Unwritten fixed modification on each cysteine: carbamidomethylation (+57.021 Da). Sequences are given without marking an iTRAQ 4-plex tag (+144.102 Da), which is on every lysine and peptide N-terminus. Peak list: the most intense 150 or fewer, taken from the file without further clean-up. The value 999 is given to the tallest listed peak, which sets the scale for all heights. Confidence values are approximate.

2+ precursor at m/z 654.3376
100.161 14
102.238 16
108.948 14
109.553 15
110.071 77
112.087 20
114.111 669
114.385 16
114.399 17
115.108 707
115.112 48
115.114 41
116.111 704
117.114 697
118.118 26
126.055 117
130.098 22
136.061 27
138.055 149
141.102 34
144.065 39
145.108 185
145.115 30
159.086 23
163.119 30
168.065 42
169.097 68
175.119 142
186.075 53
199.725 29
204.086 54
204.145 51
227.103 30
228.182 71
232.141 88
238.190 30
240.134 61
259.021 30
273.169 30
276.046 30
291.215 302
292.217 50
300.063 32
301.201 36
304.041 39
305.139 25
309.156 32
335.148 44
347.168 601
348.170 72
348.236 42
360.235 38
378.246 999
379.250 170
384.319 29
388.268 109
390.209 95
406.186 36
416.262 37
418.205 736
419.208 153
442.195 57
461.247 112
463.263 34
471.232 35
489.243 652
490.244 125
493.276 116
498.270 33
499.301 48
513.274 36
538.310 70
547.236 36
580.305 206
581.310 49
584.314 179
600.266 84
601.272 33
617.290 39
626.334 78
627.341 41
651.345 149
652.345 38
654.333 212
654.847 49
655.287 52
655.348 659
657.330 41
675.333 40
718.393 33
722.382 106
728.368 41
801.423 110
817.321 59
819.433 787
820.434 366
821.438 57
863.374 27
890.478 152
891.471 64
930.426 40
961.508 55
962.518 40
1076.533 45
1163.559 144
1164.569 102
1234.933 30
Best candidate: SDAAPAASDSK - 99%
Modifications: only the fixed ones | Calculated monoisotopic mass: 1306.6608 Da | Matched intensity: 74% | Cleavages seen: 10 of 10 | Stretches of unproven order: none
Annotated peaks: 378.246: y2, 819.433: y7, 418.205: b3, 115.108: reporter ion, 116.111: reporter ion, 117.114: reporter ion, 114.111: reporter ion, 489.243: b4, 347.168: b2, 820.434: y7 M+1, 291.215: y1, 654.333: p++, 580.305: y4, 145.108: cleaved tag, 379.250: y2 M+1, 419.208: b3 M+1, 890.478: y8, 651.345: y5, 490.244: b4 M+1, 493.276: y3, 461.247: a4, 801.423: y7-H2O, 722.382: y6, 390.209: a3, 232.141: b1, 348.170: b2 M+1, 169.097: int AP, 240.134: int AAP, 821.438: y7 M+2, 442.195: int PAASD, 961.508: y9, 204.145: a1, 292.217: y1 M+1, 581.310: y4 M+1, 115.112: reporter ion, 1076.533: y10, 728.368: b7, 115.114: reporter ion, 657.330: b6, 930.426: b9, 962.518: y9 M+1, 652.345: y5 M+1, 360.235: y2-H2O, 471.232: b4-H2O, 141.102: int AP-CO, 118.118: reporter ion M+1

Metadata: The specimen is from Mus musculus. Sample details: material: sperm; itraq mix: Cmtm4 knockout and wild type. Proteins were digested with trypsin. The instrument used was Q Exactive.